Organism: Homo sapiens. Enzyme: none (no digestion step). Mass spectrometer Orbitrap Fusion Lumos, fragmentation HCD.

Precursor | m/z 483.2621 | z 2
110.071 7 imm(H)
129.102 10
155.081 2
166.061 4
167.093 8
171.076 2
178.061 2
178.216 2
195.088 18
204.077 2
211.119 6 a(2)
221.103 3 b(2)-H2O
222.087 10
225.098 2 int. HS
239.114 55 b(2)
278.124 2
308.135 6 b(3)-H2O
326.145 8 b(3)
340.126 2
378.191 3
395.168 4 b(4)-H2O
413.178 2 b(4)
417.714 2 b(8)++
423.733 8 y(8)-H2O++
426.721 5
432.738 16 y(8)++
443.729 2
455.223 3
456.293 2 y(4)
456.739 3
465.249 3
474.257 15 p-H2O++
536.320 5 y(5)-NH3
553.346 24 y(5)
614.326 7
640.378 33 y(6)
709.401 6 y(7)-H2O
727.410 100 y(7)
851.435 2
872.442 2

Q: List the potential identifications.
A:
- THSSPPARL: confident